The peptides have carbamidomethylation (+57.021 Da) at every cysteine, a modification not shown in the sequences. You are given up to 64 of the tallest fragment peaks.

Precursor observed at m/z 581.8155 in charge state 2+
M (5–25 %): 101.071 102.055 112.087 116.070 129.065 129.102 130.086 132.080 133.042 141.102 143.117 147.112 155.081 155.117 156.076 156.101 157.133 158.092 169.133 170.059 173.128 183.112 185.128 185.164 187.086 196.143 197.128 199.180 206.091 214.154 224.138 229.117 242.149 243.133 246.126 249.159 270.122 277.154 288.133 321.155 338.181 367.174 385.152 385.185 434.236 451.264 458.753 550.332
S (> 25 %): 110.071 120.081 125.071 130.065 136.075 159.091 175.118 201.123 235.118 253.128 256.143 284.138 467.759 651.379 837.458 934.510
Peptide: DIPWTVLYR [secure]
Formula: C56H83N13O14
Theoretical neutral mass: 1161.6182 Da
Precursor error: -1.5 ppm
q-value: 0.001
Source protein: Large ribosomal subunit protein eL24 (bma-rpl-24.1, A0A1P6BLT2)
Location: 48-56
Taxon: Brugia malayi
Measured neutral mass: 1161.616 Da
Residues the ladder does not order: D1-I2
Assignments:
immonium R-NH3: 112.09
immonium Y: 136.08
y1-NH3: 158.09
immonium W: 159.09
y1: 175.12
a2: 201.12
b2: 229.12
int. LY-CO: 249.16
int. PW-CO: 256.14
int. WT-H2O: 270.12
int. LY: 277.15
int. PW: 284.14
int. WT: 288.13
y2-NH3: 321.16
y2: 338.18
int. PWT-H2O: 367.17
int. PWT: 385.19
y3-NH3: 434.24
y3: 451.26
y7-H2O^2: 458.75
y7^2: 467.76
y4: 550.33
y5: 651.38
y6: 837.46
y7: 934.51

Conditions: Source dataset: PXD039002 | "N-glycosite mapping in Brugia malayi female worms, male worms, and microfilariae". Source species: Brugia malayi. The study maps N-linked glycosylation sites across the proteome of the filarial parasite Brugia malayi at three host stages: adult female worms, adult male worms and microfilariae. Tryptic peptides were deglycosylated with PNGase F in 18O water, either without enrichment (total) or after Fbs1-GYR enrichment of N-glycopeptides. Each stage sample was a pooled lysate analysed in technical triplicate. Experimental condition: material: microfilariae; time: microfilariae; treatment: PNGase F deglycosylation in 18O water; extract: total tryptic peptides (no enrichment). Digested with trypsin. Measured on Q Exactive (HCD).